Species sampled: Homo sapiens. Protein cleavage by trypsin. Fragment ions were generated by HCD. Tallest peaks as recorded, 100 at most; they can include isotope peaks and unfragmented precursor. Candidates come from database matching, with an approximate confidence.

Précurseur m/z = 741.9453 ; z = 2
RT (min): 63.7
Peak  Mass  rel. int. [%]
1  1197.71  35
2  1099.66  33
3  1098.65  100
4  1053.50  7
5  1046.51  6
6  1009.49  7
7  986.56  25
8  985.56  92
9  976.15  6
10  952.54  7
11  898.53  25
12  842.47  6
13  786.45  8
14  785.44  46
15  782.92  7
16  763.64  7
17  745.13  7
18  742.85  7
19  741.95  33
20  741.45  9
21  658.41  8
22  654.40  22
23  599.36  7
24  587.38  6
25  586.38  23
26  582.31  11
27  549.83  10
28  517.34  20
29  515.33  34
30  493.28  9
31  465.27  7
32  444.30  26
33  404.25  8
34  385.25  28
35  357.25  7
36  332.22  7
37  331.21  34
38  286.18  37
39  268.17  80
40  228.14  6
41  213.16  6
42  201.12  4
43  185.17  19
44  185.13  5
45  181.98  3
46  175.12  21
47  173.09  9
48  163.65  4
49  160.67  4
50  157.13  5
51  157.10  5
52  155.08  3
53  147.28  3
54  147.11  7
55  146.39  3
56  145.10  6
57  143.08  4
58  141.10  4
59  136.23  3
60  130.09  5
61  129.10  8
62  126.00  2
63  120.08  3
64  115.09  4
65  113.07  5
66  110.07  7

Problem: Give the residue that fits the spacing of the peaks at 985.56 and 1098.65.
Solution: The spacing comes out at 113.09. That corresponds to leucine or isoleucine (L/I), residue mass 113.08.

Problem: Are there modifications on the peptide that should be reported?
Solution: Nope.

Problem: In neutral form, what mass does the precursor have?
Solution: 1481.876 Da, calculated as (m/z − 1.00728) × 2.

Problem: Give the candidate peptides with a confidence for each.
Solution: ATIVLSIMHLSGIK (prob. 99%)

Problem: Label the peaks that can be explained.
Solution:
* 147.11 = y1
* 404.25 = y4
* 517.34 = y5
* 654.40 = y6
* 785.44 = y7
* 898.53 = y8
* 985.56 = y9
* 493.28 = y9²⁺
* 1098.65 = y10
* 549.83 = y10²⁺
* 1197.71 = y11
* 599.36 = y11²⁺
* 173.09 = b2
* 286.18 = b3
* 385.25 = b4
* 129.10 = y1-H2O
* 130.09 = y1-NH3
* 155.08 = b2-H2O
* 268.17 = b3-H2O
* 145.10 = a2
* 357.25 = a4
* 741.95 = precursor²⁺
* 185.17 = int IV-CO
* 201.12 = int LS
* 213.16 = int IV
* 110.07 = immonium H
* 786.45 = y7 isotope
* 1099.66 = y10 isotope

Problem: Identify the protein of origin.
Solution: Protein FAM8A1 (FAM8A1, Q9UBU6), residues 265 to 278.

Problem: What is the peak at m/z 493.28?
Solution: m/z: 493.28 | Ion: y9²⁺ | Description: the last 9 residues (SIMHLSGIK), charge 2+

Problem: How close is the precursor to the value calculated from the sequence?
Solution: Calculated m/z: 741.9393; error: +8.1 ppm.

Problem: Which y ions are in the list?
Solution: y1, y4, y5, y6, y7, y8, y9, y10 and y11.